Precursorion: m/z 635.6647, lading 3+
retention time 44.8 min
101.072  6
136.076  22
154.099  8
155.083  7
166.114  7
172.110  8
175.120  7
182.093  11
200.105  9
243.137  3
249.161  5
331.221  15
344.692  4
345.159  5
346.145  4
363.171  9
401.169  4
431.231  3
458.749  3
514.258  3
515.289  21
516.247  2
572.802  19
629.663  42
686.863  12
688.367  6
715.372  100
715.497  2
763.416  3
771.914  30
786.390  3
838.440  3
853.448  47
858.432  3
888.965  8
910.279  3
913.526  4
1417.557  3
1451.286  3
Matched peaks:
* 175.120 = y1
* 331.221 = y2
* 166.114 = y2(2+)
* 344.692 = y5(2+)
* 458.749 = y7(2+)
* 515.289 = y8(2+)
* 572.802 = y9(2+)
* 686.863 = y11(2+)
* 715.372 = y12(2+)
* 771.914 = y13(2+)
* 853.448 = y14(2+)
* 888.965 = y15(2+)
* 200.105 = b2
* 363.171 = b3
* 182.093 = b2-H2O
* 345.159 = b3-H2O
* 346.145 = b3-NH3
* 516.247 = b5-NH3
* 101.072 = a1
* 172.110 = a2
* 629.663 = prec-H2O(3+)
* 243.137 = internal EI
* 401.169 = internal GLDD
* 136.076 = imm Y
Best hit: QAYIGLDDLLDEIDRR
P(correct): 0.99
PTMs: none | Molecular formula: C82H133N23O29 | Precursor error: +4.4 ppm | Intensity explained: 87% | Backbone bonds with an ion: 11 of 15 | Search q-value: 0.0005 | From protein: TIGR02677 family protein (SAMN02745219_02385, A0A1M6IP85) | Observed mass: 1903.972 Da

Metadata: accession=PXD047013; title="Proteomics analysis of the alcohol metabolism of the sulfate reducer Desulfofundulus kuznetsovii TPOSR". The biological material was derived from Desulfofundulus sp. TPOSR. Sample conditions: strain: TPOSR (DSM 110707); genome: GCF_011393055.1; material: cells; time: mid-exponential phase. Proteolysis was carried out with trypsin. Instrument and fragmentation method: Orbitrap Exploris 480, HCD.